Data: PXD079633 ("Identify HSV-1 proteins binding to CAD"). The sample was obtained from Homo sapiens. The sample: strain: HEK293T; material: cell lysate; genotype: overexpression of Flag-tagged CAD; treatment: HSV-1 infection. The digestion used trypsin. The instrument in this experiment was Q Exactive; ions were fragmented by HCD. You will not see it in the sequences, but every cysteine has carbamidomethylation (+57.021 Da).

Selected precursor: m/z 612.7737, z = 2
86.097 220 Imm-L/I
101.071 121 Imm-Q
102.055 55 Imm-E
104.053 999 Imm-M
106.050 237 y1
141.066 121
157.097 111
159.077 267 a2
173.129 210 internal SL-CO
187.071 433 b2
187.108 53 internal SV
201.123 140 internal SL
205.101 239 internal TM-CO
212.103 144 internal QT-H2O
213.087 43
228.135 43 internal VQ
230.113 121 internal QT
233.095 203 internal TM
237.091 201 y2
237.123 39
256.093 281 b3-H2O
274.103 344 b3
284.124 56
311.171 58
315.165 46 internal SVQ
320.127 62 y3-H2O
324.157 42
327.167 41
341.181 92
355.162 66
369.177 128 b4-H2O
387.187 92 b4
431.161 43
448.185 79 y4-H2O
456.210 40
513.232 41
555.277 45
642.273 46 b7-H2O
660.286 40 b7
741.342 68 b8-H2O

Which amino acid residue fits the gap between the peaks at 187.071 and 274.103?
Between the peaks lies a gap of 87.032, matching serine (S), for which the residue mass is 87.032.

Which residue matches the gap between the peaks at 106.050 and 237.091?
The match is methionine (M): gap 131.041, residue mass 131.040.

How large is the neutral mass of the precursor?
Subtract 1.00728 from the m/z and multiply the result by 2: 1223.533 Da.

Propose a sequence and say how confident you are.
GESLADSVQTMS (99%)

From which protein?
Multifunctional protein CAD (CAD, P27708), residues 2004 to 2015.

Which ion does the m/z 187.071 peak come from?
It is b2 at m/z 187.071: the first 2 residues (GE), charge 1+.